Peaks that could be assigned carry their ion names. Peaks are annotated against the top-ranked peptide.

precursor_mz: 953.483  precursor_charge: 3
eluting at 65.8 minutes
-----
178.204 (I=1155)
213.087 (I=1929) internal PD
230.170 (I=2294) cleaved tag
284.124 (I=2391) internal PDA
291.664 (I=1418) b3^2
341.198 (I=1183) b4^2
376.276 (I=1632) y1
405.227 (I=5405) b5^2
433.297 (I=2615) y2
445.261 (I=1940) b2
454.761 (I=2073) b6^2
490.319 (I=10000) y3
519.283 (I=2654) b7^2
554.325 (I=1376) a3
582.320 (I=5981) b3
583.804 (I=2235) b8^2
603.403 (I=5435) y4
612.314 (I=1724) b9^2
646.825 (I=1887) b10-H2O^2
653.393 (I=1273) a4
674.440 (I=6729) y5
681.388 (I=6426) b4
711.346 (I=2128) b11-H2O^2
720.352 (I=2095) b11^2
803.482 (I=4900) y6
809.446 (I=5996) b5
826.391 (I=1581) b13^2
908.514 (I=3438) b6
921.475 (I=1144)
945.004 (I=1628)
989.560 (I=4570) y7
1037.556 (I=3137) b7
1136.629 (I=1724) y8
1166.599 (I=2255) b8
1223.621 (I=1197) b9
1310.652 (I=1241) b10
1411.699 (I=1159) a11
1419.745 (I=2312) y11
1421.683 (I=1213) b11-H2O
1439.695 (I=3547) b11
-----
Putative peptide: [+229.1629]-SQHVQVEEGSEPDAFWEALGGK[+229.1629]
Confidence: 99%
Also possible: none in contention
PTMs: a TMT 6/10/11-plex tag on the N-terminus and a TMT 6/10/11-plex tag on K22; Matched intensity: 97%; Precursor neutral mass: 2857.427 Da; Stretches of unproven order: S1-Q2, P12-D13

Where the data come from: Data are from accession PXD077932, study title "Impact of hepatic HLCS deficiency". The sample originates from Mus musculus. The sample: run type: fraction series; material: liver; genotype: Hlcs floxed; time: 24 h fasted; tmt mix: eGFP-injected control and iCre-injected Hlcs liver knockout; fraction: 13. The digest was prepared with trypsin. MS2 spectra: HCD, acquired on Orbitrap Fusion Lumos.